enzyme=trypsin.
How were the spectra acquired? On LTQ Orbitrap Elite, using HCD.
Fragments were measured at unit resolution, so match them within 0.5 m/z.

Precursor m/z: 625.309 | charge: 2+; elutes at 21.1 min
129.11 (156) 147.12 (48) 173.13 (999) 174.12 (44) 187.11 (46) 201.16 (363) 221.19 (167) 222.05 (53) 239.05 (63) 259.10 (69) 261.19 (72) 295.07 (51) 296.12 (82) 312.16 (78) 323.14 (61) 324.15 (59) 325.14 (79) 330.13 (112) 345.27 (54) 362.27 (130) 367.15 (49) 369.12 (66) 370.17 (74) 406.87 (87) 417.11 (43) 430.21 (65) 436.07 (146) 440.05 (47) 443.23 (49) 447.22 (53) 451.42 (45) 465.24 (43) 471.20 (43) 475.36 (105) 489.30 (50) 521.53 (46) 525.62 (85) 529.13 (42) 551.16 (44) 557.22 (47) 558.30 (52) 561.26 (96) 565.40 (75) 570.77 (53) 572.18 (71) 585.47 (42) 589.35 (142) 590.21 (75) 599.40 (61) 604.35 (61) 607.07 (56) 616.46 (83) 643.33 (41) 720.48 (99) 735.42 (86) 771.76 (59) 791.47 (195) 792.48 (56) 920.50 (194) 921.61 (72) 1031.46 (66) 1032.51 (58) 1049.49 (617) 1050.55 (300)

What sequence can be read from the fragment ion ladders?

The precursor m/z of 625.309 at charge 2+ translates to a neutral mass of 1248.603 Da.

y ladder from the C-terminus, baseline water + proton = 19.018:
y1 147.12: +128.10 = K/Q
y2 261.19: +114.07 = N
y3 362.27: +101.08 = T
y4 475.36: +113.09 = L/I
y5 589.35: +113.99 = N
y6 720.48: +131.13 = M
y7 791.47: +70.99 = A
y8 920.50: +129.03 = E
y9 1049.49: +128.99 = E
From: last y ion; to: whole peptide (MH+); difference: 200.12 = a gap that could be A + E, or C + P, or L/I + S, or T + V

The b ladder begins at 1.007 (a proton) and is read from the N-terminus:
b2 201.16: +200.15 = a gap that could be A + E, or C + P, or L/I + S, or T + V
b3 330.13: +128.97 = E

Partial sequence: [200.15 Da]EEAMNLTN(K/Q). L is written for L/I.

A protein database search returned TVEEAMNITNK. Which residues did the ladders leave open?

200.15 Da is TV, whose residues add up to 200.116.
The peptide's calculated mass is 1248.602 Da.

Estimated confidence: 0.99
Peaks accounted for: y1-H2O 129.11, y1 147.12, a2 173.13, b2 201.16, y2 261.19, b3-H2O 312.16, b3 330.13, y3-NH3 345.27, y3 362.27, y4 475.36, y9²⁺ 525.62, y5 589.35, parent-H2O²⁺ 616.46, b6-H2O 643.33, y6 720.48, y7 791.47, y7 isotope 792.48, y8 920.50, y8 isotope 921.61, y9-H2O 1031.46, y9 1049.49, y9 isotope 1050.55